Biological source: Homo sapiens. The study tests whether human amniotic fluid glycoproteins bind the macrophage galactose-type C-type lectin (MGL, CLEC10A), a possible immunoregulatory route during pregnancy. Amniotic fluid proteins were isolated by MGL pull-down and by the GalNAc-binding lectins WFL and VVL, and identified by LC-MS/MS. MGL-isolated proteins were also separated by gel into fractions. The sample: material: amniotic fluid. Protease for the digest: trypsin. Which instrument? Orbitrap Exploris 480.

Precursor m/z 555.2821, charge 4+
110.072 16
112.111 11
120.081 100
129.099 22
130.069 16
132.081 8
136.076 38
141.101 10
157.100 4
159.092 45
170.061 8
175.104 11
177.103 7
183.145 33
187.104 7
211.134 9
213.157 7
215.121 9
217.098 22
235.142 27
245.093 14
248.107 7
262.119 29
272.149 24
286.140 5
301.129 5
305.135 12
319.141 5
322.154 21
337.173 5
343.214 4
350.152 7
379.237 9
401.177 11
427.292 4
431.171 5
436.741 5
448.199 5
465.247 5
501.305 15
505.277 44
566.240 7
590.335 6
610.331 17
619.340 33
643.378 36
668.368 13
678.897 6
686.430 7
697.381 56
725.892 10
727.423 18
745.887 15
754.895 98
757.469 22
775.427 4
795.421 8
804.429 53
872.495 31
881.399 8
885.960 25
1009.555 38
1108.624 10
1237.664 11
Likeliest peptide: FNWYVDGVEVHNAK[+58.0055]TKPR (moderate)
Fragment annotation:
120.081: Imm-F
754.895: y(13)++
697.381: y(12)++
804.429: y(14)++
159.092: Imm-W
505.277: y(8)++
1009.555: y(8)
136.076: Imm-Y
619.340: y(10)++
872.495: y(7)
262.119: b(2)
885.960: y(15)++
322.154: internal WY-CO
610.331: y(10)-H2O++
110.072: Imm-H
745.887: y(13)-H2O++
245.093: b(2)-NH3
1237.664: y(10)
1108.624: y(9)
795.421: y(14)-H2O++
350.152: internal WY
301.129: internal NW
465.247: internal VEVH
431.171: b(3)-NH3
448.199: b(3)
286.140: internal GVE